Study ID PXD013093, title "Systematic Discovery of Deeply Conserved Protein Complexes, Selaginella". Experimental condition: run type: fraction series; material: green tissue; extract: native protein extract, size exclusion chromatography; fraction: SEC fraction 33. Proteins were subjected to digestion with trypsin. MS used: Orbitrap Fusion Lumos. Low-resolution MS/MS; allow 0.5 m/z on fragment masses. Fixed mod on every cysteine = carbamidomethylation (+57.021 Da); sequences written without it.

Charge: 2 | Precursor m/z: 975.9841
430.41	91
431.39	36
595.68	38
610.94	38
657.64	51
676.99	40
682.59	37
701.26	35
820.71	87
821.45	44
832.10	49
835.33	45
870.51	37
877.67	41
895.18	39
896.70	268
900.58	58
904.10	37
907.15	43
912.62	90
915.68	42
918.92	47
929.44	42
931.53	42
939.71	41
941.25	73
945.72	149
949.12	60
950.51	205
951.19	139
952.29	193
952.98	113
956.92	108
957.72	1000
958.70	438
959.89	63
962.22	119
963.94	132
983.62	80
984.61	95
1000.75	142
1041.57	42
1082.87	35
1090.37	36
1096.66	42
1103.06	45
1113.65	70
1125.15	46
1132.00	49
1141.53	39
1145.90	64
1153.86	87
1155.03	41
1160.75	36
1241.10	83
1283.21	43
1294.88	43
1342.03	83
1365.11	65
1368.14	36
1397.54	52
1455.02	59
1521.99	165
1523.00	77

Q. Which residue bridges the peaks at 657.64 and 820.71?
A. The peaks are 163.07 apart, matching tyrosine (Y) with residue mass 163.06.

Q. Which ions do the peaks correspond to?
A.
mz,ion
950.51,b9-H2O
1521.99,b13
430.41,y4
820.71,y7
1153.86,y10
1241.10,y11
1342.03,y12
983.62,y8
1523.00,b13 13C
1113.65,b10-H2O
1455.02,y13
657.64,y6
918.92,y16++
1294.88,b11
1155.03,y10 13C
431.39,y4 13C

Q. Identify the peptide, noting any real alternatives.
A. DSFFLTSGLYYNLPTGR
Posterior probability: 0.99